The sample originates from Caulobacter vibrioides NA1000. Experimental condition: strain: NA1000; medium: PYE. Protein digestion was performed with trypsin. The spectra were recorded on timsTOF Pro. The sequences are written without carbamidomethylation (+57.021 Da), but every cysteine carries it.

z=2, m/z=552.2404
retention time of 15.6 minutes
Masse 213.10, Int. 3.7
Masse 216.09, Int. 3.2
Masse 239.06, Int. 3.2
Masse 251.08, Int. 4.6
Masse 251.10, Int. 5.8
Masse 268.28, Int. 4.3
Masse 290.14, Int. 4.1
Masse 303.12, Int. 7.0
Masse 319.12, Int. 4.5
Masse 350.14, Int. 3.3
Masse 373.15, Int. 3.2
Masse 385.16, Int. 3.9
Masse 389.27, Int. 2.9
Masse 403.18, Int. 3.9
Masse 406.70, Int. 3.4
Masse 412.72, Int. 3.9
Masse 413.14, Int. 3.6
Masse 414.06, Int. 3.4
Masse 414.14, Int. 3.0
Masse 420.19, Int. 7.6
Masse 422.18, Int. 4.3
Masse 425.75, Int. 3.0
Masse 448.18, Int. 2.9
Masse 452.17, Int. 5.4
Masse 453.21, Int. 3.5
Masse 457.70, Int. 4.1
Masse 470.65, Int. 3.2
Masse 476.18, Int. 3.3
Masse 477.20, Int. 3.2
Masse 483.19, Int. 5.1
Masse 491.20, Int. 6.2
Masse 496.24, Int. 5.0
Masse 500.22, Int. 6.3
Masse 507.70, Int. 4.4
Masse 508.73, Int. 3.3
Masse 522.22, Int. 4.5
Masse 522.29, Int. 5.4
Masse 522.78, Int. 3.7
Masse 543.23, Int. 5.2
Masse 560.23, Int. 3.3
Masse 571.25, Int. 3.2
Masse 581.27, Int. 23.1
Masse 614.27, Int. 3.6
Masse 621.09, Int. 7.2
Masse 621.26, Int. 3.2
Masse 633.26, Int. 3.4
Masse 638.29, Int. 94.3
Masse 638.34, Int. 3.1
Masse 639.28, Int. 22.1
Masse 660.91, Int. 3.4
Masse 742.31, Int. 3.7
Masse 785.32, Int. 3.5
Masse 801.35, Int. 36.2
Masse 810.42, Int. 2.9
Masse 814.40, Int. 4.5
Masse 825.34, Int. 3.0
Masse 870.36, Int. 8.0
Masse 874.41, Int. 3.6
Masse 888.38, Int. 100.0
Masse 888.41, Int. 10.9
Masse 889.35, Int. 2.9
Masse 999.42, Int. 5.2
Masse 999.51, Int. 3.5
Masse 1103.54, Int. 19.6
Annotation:
290.14 y2
453.21 y3
581.27 y5
638.29 y6
801.35 y7
888.38 y8
508.73 y9^2+
303.12 b3
621.26 y6-NH3
870.36 y8-H2O
999.42 y9-NH3
448.18 b4-H2O
633.26 b7-H2O
543.23 precursor-H2O^2+
251.10 internal SY
Best match: SQSYGGAYDR
Certainty: high, 99%
Modifications: none | Chemical formula: C46H66N14O18 | Theoretical neutral mass: 1102.4680 Da | Intensity explained: 56% | Source protein: 17 kDa surface antigen (CCNA_01386, A0A0H3C987) | Location: 40-49 | Taxon: Caulobacter vibrioides | Measured neutral mass: 1102.466 Da | Specificity: one end was not made by the enzyme